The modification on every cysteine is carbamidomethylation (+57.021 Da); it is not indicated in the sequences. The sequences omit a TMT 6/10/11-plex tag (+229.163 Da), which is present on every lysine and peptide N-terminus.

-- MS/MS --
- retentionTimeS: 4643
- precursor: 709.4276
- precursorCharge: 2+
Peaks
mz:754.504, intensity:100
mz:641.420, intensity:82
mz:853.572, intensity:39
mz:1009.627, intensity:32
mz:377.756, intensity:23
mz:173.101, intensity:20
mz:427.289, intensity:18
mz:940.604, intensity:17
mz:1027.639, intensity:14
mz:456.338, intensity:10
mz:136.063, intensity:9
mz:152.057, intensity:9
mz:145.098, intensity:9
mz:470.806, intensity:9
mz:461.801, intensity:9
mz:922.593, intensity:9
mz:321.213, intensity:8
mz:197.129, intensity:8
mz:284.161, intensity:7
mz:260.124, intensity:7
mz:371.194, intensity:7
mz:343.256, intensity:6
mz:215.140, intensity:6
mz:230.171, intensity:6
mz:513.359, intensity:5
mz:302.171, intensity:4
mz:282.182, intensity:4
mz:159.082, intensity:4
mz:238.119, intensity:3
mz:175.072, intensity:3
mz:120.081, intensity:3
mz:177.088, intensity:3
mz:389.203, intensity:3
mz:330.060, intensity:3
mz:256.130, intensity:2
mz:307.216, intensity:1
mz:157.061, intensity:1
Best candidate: LIGQIVSSITAS (prob. 99%)
Mods: only the fixed ones
Theoretical neutral mass: 1416.8391 Da
Precursor error: +1.1 ppm
Residues the ladder does not order: I9-T10, A11-S12
Assignments: b5 754.504, b4 641.420, b6 853.572, b8-H2O 1009.627, b7 940.604, b8 1027.639, b2 456.338, b7-H2O 922.593, int. IT-H2O 197.129, int. SIT-H2O 284.161, y3-H2O 260.124, b1 343.256, int. IT 215.140, tag ion 230.171, b3 513.359, int. SIT 302.171, int. SS 175.072, y2 177.088, int. SSIT 389.203, int. SS-H2O 157.061

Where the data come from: The sample material stems from Homo sapiens. Experimental condition: strain: NCI-H1155; material: cells; health: lung cancer cell line; dose: 1 µM; time: 3 h; extract: IMAC phosphopeptide enrichment; tmt channels: DMSO vehicle, foretinib, cabozantinib (duplicates each). Protease used: trypsin. The instrument used was Q Exactive.